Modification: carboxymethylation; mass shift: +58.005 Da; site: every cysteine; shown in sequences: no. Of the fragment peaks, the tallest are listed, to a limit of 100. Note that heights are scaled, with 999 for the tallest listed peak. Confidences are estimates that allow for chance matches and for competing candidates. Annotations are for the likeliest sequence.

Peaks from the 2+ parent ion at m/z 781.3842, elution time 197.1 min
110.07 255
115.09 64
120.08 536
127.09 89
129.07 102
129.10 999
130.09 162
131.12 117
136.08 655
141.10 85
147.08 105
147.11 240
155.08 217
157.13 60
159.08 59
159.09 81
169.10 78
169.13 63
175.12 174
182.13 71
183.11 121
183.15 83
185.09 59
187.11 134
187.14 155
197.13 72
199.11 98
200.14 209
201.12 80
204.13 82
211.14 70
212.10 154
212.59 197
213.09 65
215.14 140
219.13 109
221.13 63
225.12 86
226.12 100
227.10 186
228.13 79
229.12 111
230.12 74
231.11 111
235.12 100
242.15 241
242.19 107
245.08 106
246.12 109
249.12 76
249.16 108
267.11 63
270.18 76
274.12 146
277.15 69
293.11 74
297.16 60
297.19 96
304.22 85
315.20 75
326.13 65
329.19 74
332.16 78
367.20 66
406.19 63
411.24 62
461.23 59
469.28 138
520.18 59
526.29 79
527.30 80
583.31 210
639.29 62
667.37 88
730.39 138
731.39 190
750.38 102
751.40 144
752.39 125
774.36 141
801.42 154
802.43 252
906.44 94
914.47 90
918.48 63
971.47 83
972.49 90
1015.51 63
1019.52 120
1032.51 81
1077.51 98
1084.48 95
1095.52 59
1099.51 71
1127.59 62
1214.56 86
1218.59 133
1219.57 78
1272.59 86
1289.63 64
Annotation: {"129.10": "y1-H2O", "130.09": "y1-NH3", "147.11": "y1", "200.14": "a2", "228.13": "b2", "326.13": "b3-NH3", "461.23": "y4", "906.44": "y8", "1019.52": "y9"}
Top candidate: QVDEALSNMIQADK
Confidence in the match: very likely
Next best: none in contention
PTMs: none
Molecular formula: C64H108N18O25S
Theoretical neutral mass: 1560.7454 Da
Precursor mass error: +5.4 ppm
Share of listed intensity explained: 16%
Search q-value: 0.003

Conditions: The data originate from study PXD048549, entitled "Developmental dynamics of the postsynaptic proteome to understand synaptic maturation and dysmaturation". The study covers Callithrix jacchus and Mus musculus. Sample conditions: health: normal; time: adult; extract: postsynaptic density fraction. Cleavage enzyme: trypsin. These are HCD spectra acquired on Q Exactive HF-X.